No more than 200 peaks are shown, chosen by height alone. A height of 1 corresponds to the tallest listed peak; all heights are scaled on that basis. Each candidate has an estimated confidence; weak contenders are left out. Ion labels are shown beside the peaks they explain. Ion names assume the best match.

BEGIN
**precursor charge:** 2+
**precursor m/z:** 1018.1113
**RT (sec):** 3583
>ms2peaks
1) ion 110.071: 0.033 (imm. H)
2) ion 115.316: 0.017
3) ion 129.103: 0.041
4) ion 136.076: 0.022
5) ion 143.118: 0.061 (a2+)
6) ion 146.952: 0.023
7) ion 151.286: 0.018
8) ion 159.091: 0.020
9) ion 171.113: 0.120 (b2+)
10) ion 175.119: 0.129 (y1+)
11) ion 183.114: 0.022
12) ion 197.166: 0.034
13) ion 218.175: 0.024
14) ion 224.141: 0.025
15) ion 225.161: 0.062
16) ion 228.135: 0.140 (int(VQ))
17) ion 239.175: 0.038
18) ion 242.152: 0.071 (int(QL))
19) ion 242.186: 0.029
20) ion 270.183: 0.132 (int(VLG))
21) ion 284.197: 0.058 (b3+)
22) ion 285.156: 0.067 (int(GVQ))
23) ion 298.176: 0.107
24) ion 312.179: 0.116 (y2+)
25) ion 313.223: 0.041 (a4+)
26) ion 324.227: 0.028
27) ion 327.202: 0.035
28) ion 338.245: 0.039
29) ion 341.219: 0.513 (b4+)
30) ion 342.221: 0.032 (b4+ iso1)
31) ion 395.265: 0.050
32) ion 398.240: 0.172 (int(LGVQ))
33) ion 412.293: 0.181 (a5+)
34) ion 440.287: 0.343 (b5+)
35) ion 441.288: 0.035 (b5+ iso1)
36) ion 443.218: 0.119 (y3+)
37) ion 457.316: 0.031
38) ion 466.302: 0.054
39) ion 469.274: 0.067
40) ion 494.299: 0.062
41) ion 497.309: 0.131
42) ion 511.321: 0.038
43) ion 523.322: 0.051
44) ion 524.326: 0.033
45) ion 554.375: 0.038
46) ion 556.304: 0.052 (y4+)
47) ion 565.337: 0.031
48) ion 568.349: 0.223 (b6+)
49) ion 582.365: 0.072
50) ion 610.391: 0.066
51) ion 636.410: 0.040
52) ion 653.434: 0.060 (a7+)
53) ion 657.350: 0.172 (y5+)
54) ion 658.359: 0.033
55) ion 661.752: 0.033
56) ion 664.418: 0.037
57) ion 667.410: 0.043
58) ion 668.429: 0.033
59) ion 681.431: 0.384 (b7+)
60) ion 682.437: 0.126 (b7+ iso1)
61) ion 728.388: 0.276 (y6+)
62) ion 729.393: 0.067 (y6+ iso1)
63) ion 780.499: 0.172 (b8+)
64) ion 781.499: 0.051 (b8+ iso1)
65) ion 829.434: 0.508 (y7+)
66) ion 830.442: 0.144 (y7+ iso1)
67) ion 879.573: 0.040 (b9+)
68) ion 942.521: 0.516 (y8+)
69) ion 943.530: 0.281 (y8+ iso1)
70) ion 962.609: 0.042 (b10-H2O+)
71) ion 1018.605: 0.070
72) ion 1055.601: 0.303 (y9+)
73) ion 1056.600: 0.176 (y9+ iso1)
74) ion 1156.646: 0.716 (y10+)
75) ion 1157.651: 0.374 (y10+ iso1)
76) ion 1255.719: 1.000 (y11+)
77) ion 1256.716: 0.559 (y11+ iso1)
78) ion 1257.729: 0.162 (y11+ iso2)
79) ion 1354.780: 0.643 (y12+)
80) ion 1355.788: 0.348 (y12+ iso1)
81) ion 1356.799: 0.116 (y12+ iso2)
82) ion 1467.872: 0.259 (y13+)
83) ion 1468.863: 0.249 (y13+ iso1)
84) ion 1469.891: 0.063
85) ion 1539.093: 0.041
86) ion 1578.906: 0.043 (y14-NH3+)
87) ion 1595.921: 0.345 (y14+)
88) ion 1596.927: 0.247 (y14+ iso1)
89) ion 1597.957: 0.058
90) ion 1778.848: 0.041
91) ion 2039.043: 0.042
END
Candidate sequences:
* AVLGVQLVVTLLTATLMHR, 99%
Calculated monoisotopic mass: 2034.2024 Da | Precursor mass error: +2.8 ppm | Intensity explained: 86% | Backbone bonds with an ion: 17 of 18 | Protein's organism: Homo sapiens | Measured neutral mass: 2034.208 Da | Order not shown by the fragments: A1-V2

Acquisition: The sample was prepared from Homo sapiens. The proteins were cleaved with trypsin. Frag. method: HCD.